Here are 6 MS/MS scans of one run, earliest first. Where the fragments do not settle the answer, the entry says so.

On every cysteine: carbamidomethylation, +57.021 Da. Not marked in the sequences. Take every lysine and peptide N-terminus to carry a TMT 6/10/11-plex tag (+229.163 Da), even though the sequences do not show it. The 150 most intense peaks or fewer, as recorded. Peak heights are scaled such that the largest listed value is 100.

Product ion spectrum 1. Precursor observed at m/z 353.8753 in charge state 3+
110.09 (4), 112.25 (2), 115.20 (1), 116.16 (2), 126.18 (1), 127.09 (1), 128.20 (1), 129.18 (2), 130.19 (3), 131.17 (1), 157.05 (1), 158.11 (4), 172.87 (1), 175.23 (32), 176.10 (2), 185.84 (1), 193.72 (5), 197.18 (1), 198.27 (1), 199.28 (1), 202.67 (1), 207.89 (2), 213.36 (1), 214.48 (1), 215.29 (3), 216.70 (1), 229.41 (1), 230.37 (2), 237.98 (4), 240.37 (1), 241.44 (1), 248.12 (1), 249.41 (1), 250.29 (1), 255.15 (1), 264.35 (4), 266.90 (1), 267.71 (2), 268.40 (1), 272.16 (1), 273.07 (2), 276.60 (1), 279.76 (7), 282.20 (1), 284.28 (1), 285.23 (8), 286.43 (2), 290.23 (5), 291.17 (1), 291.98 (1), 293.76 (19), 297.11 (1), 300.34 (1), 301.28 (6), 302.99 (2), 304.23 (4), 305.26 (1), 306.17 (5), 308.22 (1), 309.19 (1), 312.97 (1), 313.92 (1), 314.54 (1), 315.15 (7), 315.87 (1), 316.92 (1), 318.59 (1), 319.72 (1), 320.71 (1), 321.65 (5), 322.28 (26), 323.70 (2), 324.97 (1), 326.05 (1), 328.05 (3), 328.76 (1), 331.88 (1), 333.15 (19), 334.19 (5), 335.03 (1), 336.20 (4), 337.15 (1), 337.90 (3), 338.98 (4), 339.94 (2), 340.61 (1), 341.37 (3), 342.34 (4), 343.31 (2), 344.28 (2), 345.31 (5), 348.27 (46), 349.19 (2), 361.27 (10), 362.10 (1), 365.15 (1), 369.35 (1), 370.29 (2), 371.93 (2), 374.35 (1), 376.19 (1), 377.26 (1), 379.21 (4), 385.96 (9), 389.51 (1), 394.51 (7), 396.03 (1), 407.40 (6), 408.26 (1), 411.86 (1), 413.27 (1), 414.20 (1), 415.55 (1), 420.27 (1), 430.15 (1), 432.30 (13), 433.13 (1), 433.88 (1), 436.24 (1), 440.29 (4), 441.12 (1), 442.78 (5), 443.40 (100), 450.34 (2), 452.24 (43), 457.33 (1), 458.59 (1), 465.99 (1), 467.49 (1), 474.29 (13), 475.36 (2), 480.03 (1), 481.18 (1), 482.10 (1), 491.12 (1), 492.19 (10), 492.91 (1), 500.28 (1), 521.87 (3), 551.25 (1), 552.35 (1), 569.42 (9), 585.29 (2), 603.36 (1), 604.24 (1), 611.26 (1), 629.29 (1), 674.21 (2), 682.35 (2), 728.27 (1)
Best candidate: RAELADR
Reliability: 0.90
Competing matches: n/a
Peak labels: 175.23 [y1], 290.23 [y2], 361.27 [y3], 474.29 [y4], 337.90 [y6^2], 385.96 [b5^2], 443.40 [b6^2], 344.28 [y3-NH3], 569.42 [b3-NH3], 293.76 [b3^2 or y5-NH3^2], 348.27 [precursor-H2O^3], 362.10 [y3 iso1], 475.36 [y4 iso1]

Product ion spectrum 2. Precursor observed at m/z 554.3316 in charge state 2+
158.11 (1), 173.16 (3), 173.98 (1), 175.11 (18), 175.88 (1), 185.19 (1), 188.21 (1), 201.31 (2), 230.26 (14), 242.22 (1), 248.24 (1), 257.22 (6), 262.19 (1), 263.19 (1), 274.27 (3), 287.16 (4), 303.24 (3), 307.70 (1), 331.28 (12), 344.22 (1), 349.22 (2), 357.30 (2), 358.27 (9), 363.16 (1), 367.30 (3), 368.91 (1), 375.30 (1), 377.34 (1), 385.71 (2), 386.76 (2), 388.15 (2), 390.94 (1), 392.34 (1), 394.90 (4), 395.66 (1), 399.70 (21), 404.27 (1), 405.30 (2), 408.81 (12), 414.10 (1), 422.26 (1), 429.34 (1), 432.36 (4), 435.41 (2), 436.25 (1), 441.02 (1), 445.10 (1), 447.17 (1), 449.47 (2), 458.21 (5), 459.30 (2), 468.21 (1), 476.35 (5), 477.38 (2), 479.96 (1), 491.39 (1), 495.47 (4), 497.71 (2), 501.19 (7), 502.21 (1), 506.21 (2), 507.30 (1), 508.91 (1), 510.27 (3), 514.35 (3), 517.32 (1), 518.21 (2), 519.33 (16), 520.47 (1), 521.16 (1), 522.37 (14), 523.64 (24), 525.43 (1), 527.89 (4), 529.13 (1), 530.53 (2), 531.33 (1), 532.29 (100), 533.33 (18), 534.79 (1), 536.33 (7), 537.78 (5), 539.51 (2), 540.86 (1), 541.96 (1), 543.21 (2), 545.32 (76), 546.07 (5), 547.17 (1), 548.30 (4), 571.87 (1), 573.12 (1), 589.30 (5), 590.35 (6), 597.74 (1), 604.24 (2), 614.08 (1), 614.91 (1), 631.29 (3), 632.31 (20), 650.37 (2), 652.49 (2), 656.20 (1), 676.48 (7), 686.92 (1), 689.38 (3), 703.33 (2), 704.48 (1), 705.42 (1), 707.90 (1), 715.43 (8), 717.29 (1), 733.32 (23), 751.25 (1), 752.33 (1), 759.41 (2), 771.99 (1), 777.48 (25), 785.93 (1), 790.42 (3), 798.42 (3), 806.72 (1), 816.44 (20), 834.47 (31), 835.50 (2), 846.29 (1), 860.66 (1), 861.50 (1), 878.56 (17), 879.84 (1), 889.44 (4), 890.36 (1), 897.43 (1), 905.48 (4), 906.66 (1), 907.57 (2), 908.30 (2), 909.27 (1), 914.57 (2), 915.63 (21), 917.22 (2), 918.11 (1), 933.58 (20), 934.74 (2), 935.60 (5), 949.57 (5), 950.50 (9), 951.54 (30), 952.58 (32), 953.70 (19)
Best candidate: TTIMTRR
Reliability: 0.40
Competing matches: none of these - 0.60
Peak labels: 175.11 [y1], 933.58 [b6], 915.63 [b6-H2O], 303.24 [a1], 331.28 [y2 or b1], 777.48 [y6 or b5], 934.74 [b6 iso1]

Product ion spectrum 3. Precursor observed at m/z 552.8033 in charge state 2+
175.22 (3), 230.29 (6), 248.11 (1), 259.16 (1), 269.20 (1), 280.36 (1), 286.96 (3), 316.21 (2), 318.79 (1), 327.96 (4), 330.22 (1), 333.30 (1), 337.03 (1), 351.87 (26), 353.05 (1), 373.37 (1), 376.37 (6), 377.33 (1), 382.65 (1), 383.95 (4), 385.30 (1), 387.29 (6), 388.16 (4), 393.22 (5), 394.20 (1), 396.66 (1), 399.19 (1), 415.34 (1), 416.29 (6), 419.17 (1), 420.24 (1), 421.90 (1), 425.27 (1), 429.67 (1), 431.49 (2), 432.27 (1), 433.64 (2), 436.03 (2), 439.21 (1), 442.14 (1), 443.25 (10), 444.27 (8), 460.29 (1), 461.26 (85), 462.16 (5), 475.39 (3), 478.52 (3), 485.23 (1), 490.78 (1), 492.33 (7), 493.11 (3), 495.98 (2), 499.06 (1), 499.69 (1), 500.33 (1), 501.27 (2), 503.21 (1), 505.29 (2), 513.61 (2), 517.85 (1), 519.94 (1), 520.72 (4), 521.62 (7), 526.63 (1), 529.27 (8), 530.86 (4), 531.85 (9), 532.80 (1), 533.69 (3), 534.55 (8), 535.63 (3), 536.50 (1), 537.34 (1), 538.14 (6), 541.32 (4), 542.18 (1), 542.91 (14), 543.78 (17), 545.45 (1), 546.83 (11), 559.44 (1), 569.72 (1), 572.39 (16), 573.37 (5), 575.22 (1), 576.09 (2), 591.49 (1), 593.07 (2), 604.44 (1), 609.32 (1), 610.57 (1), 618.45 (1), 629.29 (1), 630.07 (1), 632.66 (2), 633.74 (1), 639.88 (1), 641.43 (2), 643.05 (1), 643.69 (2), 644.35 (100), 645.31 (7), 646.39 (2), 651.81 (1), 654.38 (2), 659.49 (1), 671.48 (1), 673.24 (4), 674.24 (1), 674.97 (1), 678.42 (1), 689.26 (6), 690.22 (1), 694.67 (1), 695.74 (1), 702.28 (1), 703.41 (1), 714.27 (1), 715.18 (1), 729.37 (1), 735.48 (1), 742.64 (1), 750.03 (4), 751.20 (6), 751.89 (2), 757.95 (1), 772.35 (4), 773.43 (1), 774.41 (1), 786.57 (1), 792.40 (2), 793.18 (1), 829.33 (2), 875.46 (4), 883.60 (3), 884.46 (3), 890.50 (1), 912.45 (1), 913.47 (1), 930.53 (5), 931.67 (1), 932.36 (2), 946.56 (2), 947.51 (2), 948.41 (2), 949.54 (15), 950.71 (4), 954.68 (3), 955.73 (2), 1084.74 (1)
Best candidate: WLDQGTR
Reliability: 0.85
Competing matches: none of these - 0.15
Peak labels: 175.22 [y1], 461.26 [y4], 689.26 [y6], 416.29 [b1], 529.27 [b2], 644.35 [b3], 772.35 [b4], 930.53 [b6], 443.25 [y4-H2O], 543.78 [precursor-H2O^2], 462.16 [y4 iso1], 645.31 [b3 iso1], 690.22 [y6 iso1], 773.43 [b4 iso1], 931.67 [b6 iso1]

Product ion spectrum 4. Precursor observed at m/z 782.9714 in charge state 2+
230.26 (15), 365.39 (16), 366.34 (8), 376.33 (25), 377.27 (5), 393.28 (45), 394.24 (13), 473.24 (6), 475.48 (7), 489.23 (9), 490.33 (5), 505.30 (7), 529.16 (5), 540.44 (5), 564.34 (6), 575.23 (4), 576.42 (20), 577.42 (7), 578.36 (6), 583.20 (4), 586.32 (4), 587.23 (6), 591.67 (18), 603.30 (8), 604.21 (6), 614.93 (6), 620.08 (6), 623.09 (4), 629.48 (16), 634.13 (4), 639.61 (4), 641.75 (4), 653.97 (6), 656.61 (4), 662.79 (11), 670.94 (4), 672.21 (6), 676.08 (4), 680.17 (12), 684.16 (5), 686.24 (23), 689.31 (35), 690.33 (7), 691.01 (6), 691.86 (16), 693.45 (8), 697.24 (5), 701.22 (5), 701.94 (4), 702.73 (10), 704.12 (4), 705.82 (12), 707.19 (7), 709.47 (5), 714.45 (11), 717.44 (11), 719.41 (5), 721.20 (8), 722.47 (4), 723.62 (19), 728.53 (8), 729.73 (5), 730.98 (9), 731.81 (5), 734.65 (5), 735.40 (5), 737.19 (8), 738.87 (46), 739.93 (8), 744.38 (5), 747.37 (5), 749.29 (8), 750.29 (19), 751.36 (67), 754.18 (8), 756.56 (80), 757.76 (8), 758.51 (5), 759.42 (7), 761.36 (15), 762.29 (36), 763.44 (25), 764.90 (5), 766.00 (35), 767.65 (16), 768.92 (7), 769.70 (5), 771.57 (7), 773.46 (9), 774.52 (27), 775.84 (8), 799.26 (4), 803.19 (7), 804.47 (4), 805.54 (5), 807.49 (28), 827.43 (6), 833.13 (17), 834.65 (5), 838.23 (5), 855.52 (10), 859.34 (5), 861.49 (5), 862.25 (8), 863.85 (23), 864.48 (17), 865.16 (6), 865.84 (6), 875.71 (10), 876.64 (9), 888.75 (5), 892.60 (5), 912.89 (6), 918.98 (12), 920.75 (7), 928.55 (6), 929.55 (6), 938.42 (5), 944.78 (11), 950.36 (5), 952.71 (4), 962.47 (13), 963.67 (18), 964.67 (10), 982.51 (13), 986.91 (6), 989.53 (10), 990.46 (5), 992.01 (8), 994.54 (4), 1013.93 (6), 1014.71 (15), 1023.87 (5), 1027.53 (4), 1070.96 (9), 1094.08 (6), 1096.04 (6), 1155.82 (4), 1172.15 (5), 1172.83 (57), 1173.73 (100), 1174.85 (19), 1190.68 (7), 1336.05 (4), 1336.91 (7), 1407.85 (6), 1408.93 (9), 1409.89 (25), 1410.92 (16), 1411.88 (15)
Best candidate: YPLSIGESLK
Reliability: 0.95
Competing matches: n/a
Peak labels: 376.33 [y1], 576.42 [y3], 875.71 [y6], 962.47 [y7], 1172.83 [y9], 393.28 [b1], 490.33 [b2], 603.30 [b3], 989.53 [b7], 365.39 [a1], 377.27 [y1 iso1], 394.24 [b1 iso1], 577.42 [y3 iso1], 990.46 [b7 iso1]

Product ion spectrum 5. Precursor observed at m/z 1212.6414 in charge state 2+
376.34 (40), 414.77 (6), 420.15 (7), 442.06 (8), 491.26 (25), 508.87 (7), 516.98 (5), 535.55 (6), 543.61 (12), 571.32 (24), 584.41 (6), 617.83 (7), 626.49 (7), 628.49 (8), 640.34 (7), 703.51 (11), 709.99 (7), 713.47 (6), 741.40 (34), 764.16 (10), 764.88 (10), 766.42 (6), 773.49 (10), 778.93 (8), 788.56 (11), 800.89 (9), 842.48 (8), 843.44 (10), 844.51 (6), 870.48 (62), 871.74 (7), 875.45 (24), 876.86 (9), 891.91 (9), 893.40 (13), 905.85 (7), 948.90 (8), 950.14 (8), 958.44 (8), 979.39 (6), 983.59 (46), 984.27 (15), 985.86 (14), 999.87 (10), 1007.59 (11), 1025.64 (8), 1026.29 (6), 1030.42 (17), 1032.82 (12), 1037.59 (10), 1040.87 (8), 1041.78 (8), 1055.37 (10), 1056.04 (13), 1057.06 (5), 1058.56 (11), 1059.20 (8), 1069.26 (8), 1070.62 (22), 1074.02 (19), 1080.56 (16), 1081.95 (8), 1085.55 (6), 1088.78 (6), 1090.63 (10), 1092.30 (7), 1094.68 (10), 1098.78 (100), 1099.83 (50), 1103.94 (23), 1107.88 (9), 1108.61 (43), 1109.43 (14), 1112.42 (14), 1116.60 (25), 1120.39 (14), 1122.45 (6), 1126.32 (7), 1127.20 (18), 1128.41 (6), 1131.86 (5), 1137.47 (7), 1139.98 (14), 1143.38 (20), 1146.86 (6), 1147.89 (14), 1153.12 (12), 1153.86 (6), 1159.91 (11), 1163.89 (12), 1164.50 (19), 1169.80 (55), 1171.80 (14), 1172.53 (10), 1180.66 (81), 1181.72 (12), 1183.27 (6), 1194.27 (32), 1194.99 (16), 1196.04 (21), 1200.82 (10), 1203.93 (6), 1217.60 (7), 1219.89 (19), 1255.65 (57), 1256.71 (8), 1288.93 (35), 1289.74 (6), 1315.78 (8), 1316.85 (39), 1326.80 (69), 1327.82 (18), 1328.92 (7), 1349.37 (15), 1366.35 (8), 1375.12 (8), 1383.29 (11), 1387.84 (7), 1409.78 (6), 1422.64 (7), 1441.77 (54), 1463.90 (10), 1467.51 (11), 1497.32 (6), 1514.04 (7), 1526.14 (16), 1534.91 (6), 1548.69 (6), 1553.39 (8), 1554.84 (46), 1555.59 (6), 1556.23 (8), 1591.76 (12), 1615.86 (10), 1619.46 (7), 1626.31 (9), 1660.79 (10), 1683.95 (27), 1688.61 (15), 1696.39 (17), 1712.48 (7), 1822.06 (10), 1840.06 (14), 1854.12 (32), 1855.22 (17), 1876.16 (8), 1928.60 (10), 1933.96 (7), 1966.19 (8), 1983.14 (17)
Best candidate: unassigned

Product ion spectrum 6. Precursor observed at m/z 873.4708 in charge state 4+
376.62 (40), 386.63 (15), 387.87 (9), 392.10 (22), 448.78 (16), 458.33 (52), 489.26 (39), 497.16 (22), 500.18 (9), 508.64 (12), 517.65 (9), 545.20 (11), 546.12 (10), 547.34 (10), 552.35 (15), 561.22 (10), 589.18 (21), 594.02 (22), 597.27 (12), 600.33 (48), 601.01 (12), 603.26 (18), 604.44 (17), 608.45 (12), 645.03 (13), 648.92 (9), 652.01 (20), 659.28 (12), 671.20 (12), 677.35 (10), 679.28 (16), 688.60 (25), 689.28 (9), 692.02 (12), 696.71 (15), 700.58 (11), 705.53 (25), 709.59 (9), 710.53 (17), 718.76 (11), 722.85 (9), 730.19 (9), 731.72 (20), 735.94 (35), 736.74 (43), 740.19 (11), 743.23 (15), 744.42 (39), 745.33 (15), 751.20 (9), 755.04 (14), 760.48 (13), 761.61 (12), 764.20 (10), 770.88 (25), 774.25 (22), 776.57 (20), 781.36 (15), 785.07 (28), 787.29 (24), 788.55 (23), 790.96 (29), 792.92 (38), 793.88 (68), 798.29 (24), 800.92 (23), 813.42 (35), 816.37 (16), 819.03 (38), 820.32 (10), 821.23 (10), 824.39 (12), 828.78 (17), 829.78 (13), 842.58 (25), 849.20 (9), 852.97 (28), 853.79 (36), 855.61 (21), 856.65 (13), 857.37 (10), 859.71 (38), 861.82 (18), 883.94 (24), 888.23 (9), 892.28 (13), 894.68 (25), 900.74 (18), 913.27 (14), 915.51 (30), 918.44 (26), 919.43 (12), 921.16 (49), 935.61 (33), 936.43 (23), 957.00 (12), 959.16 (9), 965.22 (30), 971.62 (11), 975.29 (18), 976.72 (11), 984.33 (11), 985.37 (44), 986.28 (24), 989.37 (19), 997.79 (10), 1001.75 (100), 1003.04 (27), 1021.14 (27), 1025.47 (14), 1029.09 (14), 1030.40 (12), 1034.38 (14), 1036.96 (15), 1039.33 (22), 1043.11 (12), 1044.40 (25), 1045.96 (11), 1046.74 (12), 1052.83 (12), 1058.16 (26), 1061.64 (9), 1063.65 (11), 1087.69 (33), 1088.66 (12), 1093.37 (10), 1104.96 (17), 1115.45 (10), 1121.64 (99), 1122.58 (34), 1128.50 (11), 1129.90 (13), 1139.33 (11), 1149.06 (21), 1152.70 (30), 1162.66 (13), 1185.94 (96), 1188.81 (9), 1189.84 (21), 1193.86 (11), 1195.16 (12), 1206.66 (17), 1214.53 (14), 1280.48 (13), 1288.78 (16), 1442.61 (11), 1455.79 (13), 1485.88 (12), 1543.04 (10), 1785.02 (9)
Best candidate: unassigned

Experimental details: The sample was obtained from Paratrimastix pyriformis. Recorded for this sample: material: cells; tmt channels: differential centrifugation subcellular fractions (LOPIT). Digested with trypsin. Peptides were fragmented with CID and the spectra were recorded on Orbitrap Fusion. Expect fragment mass errors of up to 0.5 m/z.